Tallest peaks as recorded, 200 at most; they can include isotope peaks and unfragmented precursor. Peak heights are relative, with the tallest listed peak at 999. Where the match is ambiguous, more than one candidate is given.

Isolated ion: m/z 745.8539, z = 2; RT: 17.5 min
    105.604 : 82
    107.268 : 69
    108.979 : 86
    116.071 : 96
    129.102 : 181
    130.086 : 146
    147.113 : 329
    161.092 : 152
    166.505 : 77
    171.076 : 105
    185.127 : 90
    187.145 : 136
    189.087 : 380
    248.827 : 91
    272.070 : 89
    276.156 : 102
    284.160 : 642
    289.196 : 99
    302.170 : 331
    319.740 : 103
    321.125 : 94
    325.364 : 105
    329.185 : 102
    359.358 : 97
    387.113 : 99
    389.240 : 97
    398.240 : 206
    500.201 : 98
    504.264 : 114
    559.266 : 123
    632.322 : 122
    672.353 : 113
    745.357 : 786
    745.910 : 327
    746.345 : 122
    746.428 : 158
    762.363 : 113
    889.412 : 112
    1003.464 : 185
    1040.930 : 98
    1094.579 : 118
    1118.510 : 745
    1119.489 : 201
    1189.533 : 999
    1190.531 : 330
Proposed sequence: STIADNQEQDLEK (very high, 99%)
Elemental formula: C60H99N17O27
Precursor error: +2.4 ppm
Share of listed intensity explained: 57%
Source protein: Sperm-associated antigen 5 (SPAG5, Q96R06)
Protein positions: 854-866
Organism: Homo sapiens
Observed mass: 1489.693 Da
Order not fixed by the main ion series: S1-T2, Q7-E8
Assignments: 129.102 is y1-H2O | 130.086 is y1-NH3 | 147.113 is y1 | 161.092 is a2 | 171.076 is b2-H2O | 185.127 is int. IA | 189.087 is b2 | 276.156 is y2 | 284.160 is b3-H2O | 302.170 is b3 | 389.240 is y3 | 504.264 is y4 | 632.322 is y5 | 889.412 is y7 | 1003.464 is y8 | 1118.510 is y9 | 1189.533 is y10 | 1190.531 is y10 iso1

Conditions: organism=Homo sapiens. The sample: run type: fraction series; strain: Hep3B; material: cells; health: hepatocellular carcinoma; method: Q Exactive, data-dependent LC-MS/MS; fraction: fraction 8. Which fragmentation method? HCD.